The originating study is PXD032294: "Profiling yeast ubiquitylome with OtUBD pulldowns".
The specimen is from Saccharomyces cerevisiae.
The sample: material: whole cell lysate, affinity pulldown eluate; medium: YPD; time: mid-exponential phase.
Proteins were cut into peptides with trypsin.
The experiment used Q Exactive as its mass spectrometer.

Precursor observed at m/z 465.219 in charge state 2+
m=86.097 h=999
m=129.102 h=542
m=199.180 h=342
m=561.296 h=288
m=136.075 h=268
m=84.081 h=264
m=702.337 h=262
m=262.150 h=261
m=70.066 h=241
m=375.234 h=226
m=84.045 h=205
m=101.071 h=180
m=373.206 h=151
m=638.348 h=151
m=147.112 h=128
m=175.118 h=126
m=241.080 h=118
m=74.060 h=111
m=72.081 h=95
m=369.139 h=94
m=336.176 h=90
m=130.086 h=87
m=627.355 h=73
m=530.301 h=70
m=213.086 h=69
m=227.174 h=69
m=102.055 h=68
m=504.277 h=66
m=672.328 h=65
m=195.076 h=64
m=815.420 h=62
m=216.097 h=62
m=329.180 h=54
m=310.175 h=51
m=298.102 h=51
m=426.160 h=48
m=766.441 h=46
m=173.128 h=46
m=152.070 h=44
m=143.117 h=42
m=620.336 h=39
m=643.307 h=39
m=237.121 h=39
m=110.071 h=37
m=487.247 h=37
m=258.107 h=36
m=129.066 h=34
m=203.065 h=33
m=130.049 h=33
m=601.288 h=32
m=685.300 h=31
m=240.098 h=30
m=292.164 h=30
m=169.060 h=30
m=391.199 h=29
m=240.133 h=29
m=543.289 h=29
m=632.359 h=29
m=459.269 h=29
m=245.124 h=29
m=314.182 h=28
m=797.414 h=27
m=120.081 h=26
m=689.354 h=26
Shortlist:
1) [-17.0265]-QEQGEISR: 99%
Molecular formula: C37H60N12O16
Theoretical neutral mass: 928.4250 Da
From protein: T-complex protein 1 subunit theta (CCT8, P47079)
Observed mass: 928.423 Da
Order not shown by the fragments: Q1-E2
Labelled peaks:
| m/z | ion |
|---|---|
| 175.118 | y1 |
| 262.150 | y2 |
| 375.234 | y3 |
| 504.277 | y4 |
| 561.296 | y5 |
| 689.354 | y6 |
| 241.080 | b2 |
| 369.139 | b3 |
| 426.160 | b4 |
| 245.124 | y2-NH3 |
| 487.247 | y4-NH3 |
| 543.289 | y5-H2O |
| 672.328 | y6-NH3 |
| 336.176 | y6-H2O++ |
| 84.045 | a1 |
| 213.086 | a2 |
| 86.097 | imm. L/I |
| 101.071 | imm. Q |
| 102.055 | imm. E |